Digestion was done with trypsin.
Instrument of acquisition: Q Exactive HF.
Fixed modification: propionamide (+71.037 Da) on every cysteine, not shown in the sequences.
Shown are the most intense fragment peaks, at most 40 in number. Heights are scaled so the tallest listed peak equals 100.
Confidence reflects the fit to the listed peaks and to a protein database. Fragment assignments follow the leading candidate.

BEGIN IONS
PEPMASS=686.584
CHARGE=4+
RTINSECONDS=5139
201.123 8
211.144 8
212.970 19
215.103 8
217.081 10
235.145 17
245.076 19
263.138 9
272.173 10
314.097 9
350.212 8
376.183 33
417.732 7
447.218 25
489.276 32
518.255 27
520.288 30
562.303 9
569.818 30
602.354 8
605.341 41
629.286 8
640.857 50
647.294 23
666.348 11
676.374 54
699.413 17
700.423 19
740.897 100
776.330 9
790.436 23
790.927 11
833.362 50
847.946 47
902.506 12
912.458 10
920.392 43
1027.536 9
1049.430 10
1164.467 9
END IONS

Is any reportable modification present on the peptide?
No modification to report.

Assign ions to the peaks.
y4+	376.18
y5+ +A	447.22
y6+ +A	518.26
y7+ +E	647.29
y8+ +E	776.33
y9+ +G	833.36
y10+ +S	920.39
y11+ +E	1049.43
y12+ +D	1164.47
b8+	902.51
b9++ +H	520.29
b10++ +V	569.82
b11++ +A	605.34
b12++ +A	640.86
b13++ +A	676.37
b14++ +E	740.90
b15++ +V	790.44
b16++ +D	847.95
b17++ +E	912.46
y7-H2O+	629.29
internal VD	215.10
internal ES	217.08
internal DE	245.08

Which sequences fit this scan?
RFGVVLTEHVAAAEVDESGEEAAGGDK [99%]

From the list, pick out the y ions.
y4, y5, y6, y7, y8, y9, y10, y11 and y12.